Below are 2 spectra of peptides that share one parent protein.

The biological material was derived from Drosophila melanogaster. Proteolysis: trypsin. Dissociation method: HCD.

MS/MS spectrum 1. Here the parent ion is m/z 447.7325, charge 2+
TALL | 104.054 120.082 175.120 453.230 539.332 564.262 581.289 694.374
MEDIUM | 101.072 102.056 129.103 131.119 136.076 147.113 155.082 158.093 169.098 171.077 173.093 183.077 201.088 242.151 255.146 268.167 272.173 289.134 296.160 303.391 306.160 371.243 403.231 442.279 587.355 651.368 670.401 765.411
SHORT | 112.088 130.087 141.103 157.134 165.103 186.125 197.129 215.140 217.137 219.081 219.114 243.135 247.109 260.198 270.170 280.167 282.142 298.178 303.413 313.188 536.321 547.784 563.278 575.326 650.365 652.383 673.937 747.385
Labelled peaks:
y1 175.12
y2 306.16
y3 453.23
y4 581.29
y5 694.37
y6 765.41
b2 201.09
y1-NH3 158.09
y2-NH3 289.13
y4-H2O 563.28
y4-NH3 564.26
b2-H2O 183.08
b3-H2O 296.16
a1 102.06
a2 173.09
LQ internal 242.15
ALQ internal 313.19
immonium Q 101.07
immonium M 104.05
immonium R-NH3 112.09
immonium F 120.08
Sequence: EALQFMR
Probability correct: 0.99
Other contenders: nothing close
Probably co-isolated: MLKPTVMPAVPR/3 at m/z 447.26, with y2 272.17, y3 371.24, y4 442.28, y5 539.33, b6 670.40

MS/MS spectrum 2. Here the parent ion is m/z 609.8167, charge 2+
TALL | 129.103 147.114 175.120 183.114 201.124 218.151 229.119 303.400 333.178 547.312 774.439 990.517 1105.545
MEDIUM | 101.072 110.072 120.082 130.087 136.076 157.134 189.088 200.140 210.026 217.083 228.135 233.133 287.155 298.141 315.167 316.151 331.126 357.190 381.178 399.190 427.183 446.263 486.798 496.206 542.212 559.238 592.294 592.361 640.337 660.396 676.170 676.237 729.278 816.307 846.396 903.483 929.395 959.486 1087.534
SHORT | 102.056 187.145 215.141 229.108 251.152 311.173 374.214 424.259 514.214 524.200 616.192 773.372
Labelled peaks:
y1 147.11
y2 218.15
y3 333.18
y4 446.26
y5 547.31
y6 660.40
y7 774.44
y8 903.48
y9 990.52
y10 1105.55
b2 229.12
b3 316.15
b5 559.24
b7 773.37
y1-H2O 129.10
y1-NH3 130.09
y2-H2O 200.14
y3-H2O 315.17
y10-H2O 1087.53
b3-H2O 298.14
b4-H2O 427.18
b5-NH3 542.21
a2 201.12
LT-CO internal 187.15
SE-CO internal 189.09
LT internal 215.14
SE internal 217.08
NL internal 228.14
SEN internal 331.13
immonium E 102.06
Sequence: LDSENLTIDAK
Probability correct: 0.99
Other contenders: nothing close

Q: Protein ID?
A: Uncharacterized protein, isoform B (Abhd18, Q8IQI5).

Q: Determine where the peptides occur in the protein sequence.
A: LDSENLTIDAK (334-344), EALQFMR (396-402).

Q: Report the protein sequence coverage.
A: The peptides cover 18 of the 510 residues, i.e. 4%.